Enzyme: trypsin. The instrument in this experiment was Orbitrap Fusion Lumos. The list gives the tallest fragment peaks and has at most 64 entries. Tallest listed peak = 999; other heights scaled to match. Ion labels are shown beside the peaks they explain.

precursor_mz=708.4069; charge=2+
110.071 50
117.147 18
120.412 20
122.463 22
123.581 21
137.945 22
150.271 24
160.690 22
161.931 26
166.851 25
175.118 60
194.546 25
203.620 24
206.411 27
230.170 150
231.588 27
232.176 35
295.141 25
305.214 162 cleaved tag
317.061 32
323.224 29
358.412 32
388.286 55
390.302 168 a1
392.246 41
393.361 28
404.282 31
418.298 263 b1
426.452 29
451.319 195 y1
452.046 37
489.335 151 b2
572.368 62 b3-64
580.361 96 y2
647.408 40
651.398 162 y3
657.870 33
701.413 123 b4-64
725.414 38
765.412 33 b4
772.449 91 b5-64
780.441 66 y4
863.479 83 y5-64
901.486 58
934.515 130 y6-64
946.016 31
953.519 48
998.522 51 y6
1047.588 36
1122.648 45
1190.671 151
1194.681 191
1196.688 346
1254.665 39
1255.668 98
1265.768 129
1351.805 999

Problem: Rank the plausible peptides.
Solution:
#1 [TMTpro]-LAM[Oxidation]EAEK[TMTpro], 0.99

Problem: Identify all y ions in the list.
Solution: y1, y2, y3, y4 and y6.

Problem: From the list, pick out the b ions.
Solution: b1, b2 and b4.